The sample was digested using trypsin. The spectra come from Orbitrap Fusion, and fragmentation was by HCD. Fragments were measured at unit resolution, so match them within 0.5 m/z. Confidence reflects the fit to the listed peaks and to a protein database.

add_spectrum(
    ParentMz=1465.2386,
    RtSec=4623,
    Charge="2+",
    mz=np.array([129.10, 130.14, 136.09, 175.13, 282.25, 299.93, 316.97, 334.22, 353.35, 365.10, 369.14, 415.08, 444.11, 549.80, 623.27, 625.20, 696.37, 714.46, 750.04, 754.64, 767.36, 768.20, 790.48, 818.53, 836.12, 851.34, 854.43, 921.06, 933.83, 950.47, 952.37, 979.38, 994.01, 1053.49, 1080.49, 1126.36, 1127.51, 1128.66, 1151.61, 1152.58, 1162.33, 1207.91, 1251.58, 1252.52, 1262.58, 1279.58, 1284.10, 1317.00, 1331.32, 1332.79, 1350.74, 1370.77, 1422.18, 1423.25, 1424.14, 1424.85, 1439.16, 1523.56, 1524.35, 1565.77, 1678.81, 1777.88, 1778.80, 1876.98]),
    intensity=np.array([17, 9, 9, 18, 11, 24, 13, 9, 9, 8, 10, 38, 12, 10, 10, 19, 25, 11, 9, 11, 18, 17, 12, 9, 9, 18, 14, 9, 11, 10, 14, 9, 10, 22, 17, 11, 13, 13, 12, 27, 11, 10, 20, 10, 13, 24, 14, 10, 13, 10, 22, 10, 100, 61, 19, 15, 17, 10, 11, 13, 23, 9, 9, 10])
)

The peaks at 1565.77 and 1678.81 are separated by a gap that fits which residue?
Subtraction gives 113.04, which matches the residue mass of leucine or isoleucine (L/I) (113.08).

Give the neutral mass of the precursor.
2928.463 Da. Working: subtract the proton mass 1.00728 from the m/z, then multiply by 2.

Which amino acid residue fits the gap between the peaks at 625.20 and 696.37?
The difference is 71.17, which corresponds to alanine (A), residue mass 71.04.

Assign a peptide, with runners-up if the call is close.
PSDDPIAASQAVVLSQAQAQNSQYTLAR 99%

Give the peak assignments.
{"Y immonium": 136.09, "y1": 175.13, "b4": 415.08, "y5": 623.27, "b6": 625.20, "b7": 696.37, "b8": 767.36, "b9": 854.43, "y8": 952.37, "b11": 1053.49, "y9": 1080.49, "y10": 1151.61, "b12": 1152.58, "b13": 1251.58, "b13 13C": 1252.52, "y11-NH3": 1262.58, "y11": 1279.58, "y12": 1350.74, "y14": 1565.77, "y15": 1678.81, "y16": 1777.88, "y17": 1876.98}

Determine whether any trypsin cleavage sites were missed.
Missed sites: 0.